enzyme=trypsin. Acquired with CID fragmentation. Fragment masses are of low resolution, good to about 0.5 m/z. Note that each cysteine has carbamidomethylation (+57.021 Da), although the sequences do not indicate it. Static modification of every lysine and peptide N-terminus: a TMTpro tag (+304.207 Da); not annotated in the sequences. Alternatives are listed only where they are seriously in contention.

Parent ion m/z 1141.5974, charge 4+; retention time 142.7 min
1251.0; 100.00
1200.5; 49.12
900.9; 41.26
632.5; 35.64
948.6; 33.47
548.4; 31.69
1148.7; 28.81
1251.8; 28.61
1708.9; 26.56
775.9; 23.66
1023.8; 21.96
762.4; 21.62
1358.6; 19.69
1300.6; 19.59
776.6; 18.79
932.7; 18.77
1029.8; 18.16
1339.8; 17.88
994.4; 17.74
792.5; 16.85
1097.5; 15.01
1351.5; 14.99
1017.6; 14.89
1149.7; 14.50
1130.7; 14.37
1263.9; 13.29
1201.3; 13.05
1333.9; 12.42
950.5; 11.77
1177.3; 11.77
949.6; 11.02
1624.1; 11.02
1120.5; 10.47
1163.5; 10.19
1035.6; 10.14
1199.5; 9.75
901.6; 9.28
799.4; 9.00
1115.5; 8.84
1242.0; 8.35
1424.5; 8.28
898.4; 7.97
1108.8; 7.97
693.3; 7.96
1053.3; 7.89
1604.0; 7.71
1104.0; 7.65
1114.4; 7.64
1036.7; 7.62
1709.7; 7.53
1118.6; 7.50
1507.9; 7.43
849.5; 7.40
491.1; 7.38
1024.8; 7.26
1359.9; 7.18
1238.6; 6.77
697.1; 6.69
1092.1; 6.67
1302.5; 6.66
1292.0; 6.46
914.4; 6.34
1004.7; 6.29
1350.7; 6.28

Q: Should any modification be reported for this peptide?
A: Yes. Mods: oxidation on M14.

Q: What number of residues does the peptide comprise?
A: It has 32 residues.

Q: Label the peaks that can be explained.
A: 548.4 = y2 +PK; 491.1 = y3^2+ +K; 1263.9 = y5 +PW; 632.5 = y5^2+; 697.1 = y6^2+ +E; 775.9 = y8^2+ +GT; 914.4 = y10^2+ +YI; 994.4 = y11^2+ +C; 1029.8 = y12^2+ +A; 1200.5 = y15^2+ +DPE; 1251.0 = y16^2+ +T; 1300.6 = y17^2+ +V; 1350.7 = y18^2+ +T; 900.9 = y18^3+; 1424.5 = y19^2+ +M[+15.9949]; 1177.3 = y25^3+; 693.3 = b3 +ICD; 792.5 = b4 +V; 849.5 = b5 +G; 948.6 = b6 +V; 1035.6 = b7 +S; 1148.7 = b8 +L; 932.7 = b14^2+; 1242.0 = y16-H2O^2+; 1017.6 = b7-H2O; 1130.7 = b8-H2O; 1023.8 = b16-H2O^2+; 949.6 = b6 iso1; 1036.7 = b7 iso1; 1149.7 = b8 iso1

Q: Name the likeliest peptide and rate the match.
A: ICDVGVSLPLDENM[+15.9949]TVTDPEACYIGTEPWKPK, 0.99

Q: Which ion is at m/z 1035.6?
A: The ion b7 accounts for m/z 1035.6: the first 7 residues (ICDVGVS), charge 1+.

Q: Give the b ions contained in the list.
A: b3, b4, b5, b6, b7, b8 and b14.